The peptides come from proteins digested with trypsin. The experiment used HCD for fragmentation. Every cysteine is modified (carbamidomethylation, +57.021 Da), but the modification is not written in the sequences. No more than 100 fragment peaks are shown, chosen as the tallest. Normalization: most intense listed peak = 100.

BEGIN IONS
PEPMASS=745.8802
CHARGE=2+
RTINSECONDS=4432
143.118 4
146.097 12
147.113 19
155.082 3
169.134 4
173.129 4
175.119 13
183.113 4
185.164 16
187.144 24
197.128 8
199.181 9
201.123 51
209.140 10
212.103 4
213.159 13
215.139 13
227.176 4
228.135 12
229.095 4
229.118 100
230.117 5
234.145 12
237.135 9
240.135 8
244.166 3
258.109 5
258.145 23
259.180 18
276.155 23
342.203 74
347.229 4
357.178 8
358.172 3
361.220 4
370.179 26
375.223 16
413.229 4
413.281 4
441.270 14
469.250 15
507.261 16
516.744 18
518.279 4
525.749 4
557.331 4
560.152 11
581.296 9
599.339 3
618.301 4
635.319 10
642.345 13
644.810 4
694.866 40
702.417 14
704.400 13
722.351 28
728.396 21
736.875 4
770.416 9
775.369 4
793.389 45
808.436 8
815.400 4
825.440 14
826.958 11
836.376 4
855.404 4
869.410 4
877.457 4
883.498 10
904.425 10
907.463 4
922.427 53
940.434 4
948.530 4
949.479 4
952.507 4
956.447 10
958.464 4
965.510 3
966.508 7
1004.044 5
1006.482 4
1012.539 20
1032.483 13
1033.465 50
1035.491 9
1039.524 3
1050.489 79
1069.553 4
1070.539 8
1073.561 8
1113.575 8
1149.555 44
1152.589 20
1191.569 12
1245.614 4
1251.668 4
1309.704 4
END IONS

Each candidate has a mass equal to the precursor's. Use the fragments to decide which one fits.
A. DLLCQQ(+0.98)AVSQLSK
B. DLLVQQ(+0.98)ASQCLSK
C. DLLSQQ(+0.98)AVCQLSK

DLLVQQ(+0.98)ASQCLSK, listed as B. Matched ions (b and y): 6 for A, 14 for B and 7 for C.

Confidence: firm, 99%
Ions assigned:
- y1, 147.113
- y2, 234.145
- y3, 347.229
- y4, 507.261
- y5, 635.319
- y6, 722.351
- y7, 793.389
- y8, 922.427
- y9, 1050.489
- y9^2, 525.749
- y10, 1149.555
- b2, 229.118
- b3, 342.203
- b4, 441.270
- y7-H2O, 775.369
- y8-H2O, 904.425
- y9-H2O, 1032.483
- y9-NH3, 1033.465
- y9-H2O^2, 516.744
- y11-NH3, 1245.614
- a2, 201.123
- p-H2O^2, 736.875
- int(LV-CO), 185.164
- int(LL-CO), 199.181
- int(LV), 213.159
- int(LL), 227.176
- int(VQ), 228.135
- int(QQ(+0.98)), 258.109
- int(VQQ(+0.98)), 357.178